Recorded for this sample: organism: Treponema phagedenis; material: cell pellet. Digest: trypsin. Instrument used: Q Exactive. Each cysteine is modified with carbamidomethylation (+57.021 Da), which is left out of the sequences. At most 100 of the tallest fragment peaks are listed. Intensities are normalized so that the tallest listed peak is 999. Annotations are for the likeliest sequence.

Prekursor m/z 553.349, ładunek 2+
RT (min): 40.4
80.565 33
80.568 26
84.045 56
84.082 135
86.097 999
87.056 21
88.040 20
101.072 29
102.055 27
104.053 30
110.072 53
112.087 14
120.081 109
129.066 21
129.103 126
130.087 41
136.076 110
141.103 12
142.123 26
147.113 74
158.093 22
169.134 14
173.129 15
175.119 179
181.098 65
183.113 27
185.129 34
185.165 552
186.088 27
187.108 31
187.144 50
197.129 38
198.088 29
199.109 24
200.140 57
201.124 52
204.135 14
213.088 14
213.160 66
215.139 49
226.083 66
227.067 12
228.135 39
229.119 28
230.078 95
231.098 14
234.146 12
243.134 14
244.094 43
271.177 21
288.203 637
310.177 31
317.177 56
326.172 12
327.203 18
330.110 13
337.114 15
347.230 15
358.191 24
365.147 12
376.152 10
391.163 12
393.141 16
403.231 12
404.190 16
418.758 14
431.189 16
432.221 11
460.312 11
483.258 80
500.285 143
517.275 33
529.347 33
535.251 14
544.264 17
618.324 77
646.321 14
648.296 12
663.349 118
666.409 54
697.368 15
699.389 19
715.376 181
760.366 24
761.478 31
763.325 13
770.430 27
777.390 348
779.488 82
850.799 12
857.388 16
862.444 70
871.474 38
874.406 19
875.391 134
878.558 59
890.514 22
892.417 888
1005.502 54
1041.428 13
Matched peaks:
* 175.119 = y1 +R
* 288.203 = y2 +I
* 529.347 = y4 +QL
* 666.409 = y5 +H
* 779.488 = y6 +I
* 878.558 = y7 +V
* 228.135 = b2 +NL
* 327.203 = b3 +V
* 158.093 = y1-NH3
* 271.177 = y2-NH3
* 310.177 = b3-NH3
* 87.056 = a1
* 200.140 = a2
* 84.045 = Q-NH3 immonium
* 86.097 = L/I immonium
* 101.072 = Q immonium
* 110.072 = H immonium
* 112.087 = R-NH3 immonium
Best match: NLVIHQLIR
Estimated confidence: very strong
Mods: none
Monoisotopic mass: 1104.6768 Da
Intensity explained: 33%
Backbone bonds with an ion: 6 of 8
Residues the ladder does not order: N1-L2, Q6-L7
Probable second peptide in the scan: QDFPTINDR, 2+, precursor 553.27. Ions: b2 244.094, b3 391.163, y3 404.190, y4 517.275, y5 618.324, y6 715.376, y7 862.444